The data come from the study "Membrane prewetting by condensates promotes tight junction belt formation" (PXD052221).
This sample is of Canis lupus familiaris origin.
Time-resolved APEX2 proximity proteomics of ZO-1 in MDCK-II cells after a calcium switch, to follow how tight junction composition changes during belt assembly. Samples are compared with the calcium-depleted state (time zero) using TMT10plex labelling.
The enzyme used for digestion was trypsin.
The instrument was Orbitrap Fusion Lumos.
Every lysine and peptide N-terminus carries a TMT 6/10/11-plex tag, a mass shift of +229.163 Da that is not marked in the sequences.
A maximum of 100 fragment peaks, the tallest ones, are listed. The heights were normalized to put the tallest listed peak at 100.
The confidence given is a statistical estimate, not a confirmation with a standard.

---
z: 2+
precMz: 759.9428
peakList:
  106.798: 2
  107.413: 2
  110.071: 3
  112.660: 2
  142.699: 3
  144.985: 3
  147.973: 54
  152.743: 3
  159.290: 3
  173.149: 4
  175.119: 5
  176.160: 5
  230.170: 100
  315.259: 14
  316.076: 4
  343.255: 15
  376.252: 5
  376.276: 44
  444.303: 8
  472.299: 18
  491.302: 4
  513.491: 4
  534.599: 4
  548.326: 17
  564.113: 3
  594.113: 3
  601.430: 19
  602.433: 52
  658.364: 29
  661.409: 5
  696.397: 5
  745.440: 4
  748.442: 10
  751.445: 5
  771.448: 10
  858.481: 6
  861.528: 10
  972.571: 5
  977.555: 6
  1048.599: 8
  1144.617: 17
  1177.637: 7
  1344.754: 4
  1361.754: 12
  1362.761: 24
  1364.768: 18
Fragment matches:
- intact tag, 230.170
- a1, 315.259
- b1, 343.255
- y1, 376.276
- a2, 444.303
- b2, 472.299
- y2, 491.302
- y3, 548.326
- b4, 658.364
- y4, 661.409
- y5, 748.442
- b5, 771.448
- b6, 858.481
- y6, 861.528
Assignment: LEADLSLGDK
ID confidence: 99%
Other candidates: n/a
Modified residues: only the fixed ones
Calculated monoisotopic mass: 1517.8707 Da
Explained intensity: 49%
Taxon: Canis lupus